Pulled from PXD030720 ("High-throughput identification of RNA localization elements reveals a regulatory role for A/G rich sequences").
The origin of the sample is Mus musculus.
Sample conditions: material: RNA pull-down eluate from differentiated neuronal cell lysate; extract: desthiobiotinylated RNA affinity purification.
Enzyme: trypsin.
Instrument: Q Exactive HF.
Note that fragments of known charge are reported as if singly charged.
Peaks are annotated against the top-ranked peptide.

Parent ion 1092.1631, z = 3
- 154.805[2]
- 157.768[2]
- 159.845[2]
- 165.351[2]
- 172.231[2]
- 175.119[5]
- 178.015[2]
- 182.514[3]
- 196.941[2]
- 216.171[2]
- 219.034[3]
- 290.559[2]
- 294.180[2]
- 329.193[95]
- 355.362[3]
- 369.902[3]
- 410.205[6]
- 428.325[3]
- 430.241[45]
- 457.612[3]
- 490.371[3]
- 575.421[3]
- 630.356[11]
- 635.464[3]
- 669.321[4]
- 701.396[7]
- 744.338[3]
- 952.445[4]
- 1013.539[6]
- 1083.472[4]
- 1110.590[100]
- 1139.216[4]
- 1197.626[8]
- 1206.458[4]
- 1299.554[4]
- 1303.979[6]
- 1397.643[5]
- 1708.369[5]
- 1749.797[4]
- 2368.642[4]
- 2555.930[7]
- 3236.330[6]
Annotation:
  175.119 y_1
  329.193 y_3
  410.205 int(PPSQ)
  430.241 y_4
  630.356 y_6
  701.396 y_7
  744.338 b_7
  1013.539 y_10
  1110.590 y_11
  1197.626 y_12
  1299.554 b_12-H2O
Peptide call: LGSEEEVDEDLTVDESSQDSPPSQASLTPGR
Est. probability: 90%
Formula: C133H212N36O60
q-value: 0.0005
From protein: Microtubule-associated protein tau (Mapt, P10637)
Protein positions: 186-216
Protein's organism: Mus musculus
Residues whose order the peaks leave open: L1-V7, D8-D19, P22-Q24, S26-L27, P29-G30